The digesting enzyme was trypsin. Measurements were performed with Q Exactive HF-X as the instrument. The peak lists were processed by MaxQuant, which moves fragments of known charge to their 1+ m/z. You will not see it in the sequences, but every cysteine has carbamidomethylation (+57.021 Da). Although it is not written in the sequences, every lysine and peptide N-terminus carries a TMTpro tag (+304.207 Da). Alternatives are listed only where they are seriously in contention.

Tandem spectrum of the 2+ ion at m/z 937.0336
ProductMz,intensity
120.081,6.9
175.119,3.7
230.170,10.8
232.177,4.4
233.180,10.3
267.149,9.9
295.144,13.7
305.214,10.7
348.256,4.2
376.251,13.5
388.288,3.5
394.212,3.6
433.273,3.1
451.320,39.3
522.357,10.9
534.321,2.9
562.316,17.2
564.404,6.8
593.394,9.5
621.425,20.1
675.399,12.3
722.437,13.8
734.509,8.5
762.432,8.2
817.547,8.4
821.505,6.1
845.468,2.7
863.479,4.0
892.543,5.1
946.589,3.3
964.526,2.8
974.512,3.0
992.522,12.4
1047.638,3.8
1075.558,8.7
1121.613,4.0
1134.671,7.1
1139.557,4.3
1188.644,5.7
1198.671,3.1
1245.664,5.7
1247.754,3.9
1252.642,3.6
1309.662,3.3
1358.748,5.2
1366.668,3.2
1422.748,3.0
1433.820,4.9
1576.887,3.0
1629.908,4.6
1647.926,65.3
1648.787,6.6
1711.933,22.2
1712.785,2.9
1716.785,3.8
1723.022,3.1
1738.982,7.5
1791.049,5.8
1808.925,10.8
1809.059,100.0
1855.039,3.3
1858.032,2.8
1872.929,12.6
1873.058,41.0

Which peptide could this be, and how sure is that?
AGELSTEM[+15.9949]LGLK [very strong]

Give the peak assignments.
451.320 y1, 564.404 y2, 621.425 y3, 734.509 y4, 1198.671 y8, 376.251 b1, 433.273 b2, 562.316 b3, 675.399 b4, 762.432 b5, 863.479 b6, 992.522 b7, 1139.557 b8, 1252.642 b9, 1309.662 b10, 1422.748 b11, 817.547 y5-CH4SO, 946.589 y6-CH4SO, 1047.638 y7-CH4SO, 1134.671 y8-CH4SO, 1247.754 y9-CH4SO, 1433.820 y11-CH4SO, 845.468 b6-H2O, 974.512 b7-H2O, 1075.558 b8-CH4SO, 1188.644 b9-CH4SO, 1245.664 b10-CH4SO, 1358.748 b11-CH4SO, 348.256 a1, 534.321 a3, 964.526 a7, 1873.058 precursor, 305.214 cleaved tag

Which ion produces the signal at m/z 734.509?
The peak at m/z 734.509 is assigned to y4, which represents the last 4 residues (LGLK), charge 1+.

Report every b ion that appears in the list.
b1, b2, b3, b4, b5, b6, b7, b8, b9, b10 and b11.

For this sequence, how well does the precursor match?
Against the calculated m/z of 937.0334, the error is +0.2 ppm.

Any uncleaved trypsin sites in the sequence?
No site was missed.